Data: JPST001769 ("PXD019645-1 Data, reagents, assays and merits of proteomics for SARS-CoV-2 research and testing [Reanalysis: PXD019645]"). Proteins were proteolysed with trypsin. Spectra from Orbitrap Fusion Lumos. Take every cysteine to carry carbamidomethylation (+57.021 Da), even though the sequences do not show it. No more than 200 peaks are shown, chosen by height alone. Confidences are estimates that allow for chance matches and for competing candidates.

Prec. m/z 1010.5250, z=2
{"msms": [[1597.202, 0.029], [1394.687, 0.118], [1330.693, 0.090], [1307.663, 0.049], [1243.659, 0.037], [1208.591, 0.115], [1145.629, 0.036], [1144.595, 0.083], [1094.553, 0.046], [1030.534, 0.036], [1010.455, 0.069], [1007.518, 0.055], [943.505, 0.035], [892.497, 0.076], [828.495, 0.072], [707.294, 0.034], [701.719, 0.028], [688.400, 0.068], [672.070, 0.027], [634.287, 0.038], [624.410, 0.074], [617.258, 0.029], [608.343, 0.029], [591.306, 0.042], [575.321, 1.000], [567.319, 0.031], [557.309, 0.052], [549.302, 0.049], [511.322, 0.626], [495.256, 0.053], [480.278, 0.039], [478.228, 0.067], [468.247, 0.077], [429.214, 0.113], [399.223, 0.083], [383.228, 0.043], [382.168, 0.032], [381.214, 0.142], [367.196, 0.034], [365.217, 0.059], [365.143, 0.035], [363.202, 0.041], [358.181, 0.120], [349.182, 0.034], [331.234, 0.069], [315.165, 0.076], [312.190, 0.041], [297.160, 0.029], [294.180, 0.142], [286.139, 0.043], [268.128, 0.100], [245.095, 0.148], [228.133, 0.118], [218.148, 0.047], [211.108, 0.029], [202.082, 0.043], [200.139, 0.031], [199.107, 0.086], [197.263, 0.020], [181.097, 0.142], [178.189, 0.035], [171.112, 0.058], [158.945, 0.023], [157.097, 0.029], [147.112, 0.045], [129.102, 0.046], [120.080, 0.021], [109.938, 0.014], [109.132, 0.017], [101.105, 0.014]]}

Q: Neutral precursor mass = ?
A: M = (m/z − 1.00728) × 2 = 2019.035 Da.

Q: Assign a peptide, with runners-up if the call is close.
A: LNSPTLSVNSDGFIPM(+15.99)LAK [99%]

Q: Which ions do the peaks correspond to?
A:
- y1, 147.112
- y2, 218.148
- y3, 331.234
- y5, 575.321
- y6, 688.400
- y8, 892.497
- y9, 1007.518
- y10, 1094.553
- y11, 1208.591
- y12, 1307.663
- y13, 1394.687
- b2, 228.133
- b3, 315.165
- y1-H2O, 129.102
- y5-CH4SO, 511.322
- y6-CH4SO, 624.410
- y8-CH4SO, 828.495
- y11-CH4SO, 1144.595
- y12-CH4SO, 1243.659
- y13-CH4SO, 1330.693
- b2-NH3, 211.108
- b5-H2O, 495.256
- b6-H2O, 608.343
- a2, 200.139
- int(SPT-H2O), 268.128
- int(SPT), 286.139
- int(PTL-H2O), 294.180
- int(PTL), 312.190
- int(IPM(+15.99)), 358.181
- int(SPTL), 399.223
- int(PM(+15.99)LA), 429.214
- immonium F, 120.080

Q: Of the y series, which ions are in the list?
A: y1, y2, y3, y5, y6, y8, y9, y10, y11, y12 and y13.

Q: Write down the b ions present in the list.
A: b2 and b3.

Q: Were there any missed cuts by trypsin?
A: The peptide contains none.